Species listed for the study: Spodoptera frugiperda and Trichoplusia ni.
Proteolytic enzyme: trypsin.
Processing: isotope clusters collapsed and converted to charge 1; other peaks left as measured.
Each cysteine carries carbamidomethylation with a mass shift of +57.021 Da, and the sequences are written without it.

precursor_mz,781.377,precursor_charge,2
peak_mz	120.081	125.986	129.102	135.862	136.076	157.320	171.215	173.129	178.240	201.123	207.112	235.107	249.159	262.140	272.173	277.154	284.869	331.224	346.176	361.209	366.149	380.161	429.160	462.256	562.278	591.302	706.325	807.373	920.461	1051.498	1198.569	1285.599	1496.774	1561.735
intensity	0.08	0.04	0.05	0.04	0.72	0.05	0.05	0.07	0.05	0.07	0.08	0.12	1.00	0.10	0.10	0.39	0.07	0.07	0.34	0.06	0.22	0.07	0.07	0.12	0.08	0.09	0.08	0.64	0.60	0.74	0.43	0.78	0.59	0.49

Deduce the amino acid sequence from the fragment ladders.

The neutral mass calculated from the precursor m/z 781.377 and charge 2+ is 1560.739 Da.

y series from the C-terminal end, starting value H2O + H+ (19.018):
y2 262.140: +243.122 = perhaps D + K, or R + S (order unknown)
y3 361.209: +99.069 = V
y4 462.256: +101.047 = T
y5 591.302: +129.046 = E
y6 706.325: +115.023 = D
y7 807.373: +101.048 = T
y8 920.461: +113.088 = L/I
y9 1051.498: +131.037 = M
y10 1198.569: +147.071 = F
y11 1285.599: +87.030 = S
Step from the last y ion to MH+: 276.15 = perhaps L/I + Y (order unknown)

Putting the steps together: (276.15 Da)SFMLTDETV(243.122 Da). This is not a full sequence. Mass does not tell L from I, so L stands for either.

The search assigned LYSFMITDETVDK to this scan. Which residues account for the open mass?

- LY: calculated 276.147, observed 276.15
- DK: calculated 243.122, observed 243.122
Calculated mass 1560.738 Da; observed 1560.739 Da.

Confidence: 99%
Labelled peaks:
249.159  a(2)
1285.599  y(11)
1051.498  y(9)
136.076  imm(Y)
807.373  y(7)
920.461  y(8)
1198.569  y(10)
277.154  b(2)
346.176  b(3)-H2O
366.149  int SFM
462.256  y(4)
235.107  int SF
262.140  y(2)
591.302  y(5)
706.325  y(6)
207.112  int SF-CO
120.081  imm(F)
173.129  int TV-CO
201.123  int TV
361.209  y(3)
129.102  y(1)-H2O